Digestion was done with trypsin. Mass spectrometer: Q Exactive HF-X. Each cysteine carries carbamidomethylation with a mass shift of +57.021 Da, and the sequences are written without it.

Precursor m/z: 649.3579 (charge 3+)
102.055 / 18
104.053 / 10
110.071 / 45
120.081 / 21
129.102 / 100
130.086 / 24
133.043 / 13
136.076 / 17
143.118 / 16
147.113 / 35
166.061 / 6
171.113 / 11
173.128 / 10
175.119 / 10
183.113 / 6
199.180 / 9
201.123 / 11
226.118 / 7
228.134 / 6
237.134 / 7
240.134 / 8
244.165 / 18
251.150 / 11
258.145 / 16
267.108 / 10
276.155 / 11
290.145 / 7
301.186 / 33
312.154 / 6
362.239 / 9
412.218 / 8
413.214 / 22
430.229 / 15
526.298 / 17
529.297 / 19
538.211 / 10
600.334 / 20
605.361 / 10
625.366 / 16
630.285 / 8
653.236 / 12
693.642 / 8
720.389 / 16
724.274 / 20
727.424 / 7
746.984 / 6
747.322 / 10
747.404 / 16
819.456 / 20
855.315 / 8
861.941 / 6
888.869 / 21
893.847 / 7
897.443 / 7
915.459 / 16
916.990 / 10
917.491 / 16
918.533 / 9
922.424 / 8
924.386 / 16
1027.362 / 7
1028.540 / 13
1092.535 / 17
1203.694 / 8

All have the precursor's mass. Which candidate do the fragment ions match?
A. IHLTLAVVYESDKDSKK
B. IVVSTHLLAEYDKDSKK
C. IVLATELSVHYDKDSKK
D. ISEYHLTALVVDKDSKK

ISEYHLTALVVDKDSKK, labeled D. b and y ions that find a matching peak: 6 for A, 5 for B, 5 for C and 13 for D.

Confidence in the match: high
Fragment assignments: 102.055 = immonium E; 110.071 = immonium H; 129.102 = y1-H2O; 130.086 = y1-NH3; 136.076 = immonium Y; 147.113 = y1; 173.128 = a2; 183.113 = b2-H2O; 201.123 = b2; 312.154 = b3-H2O; 362.239 = y3; 605.361 = y5; 630.285 = b5; 720.389 = y6; 727.424 = y13 2+; 819.456 = y7; 897.443 = b8-H2O; 915.459 = b8; 916.990 = y16 2+; 917.491 = y16 2+ isotope; 918.533 = y8; 1028.540 = b9; 1203.694 = y11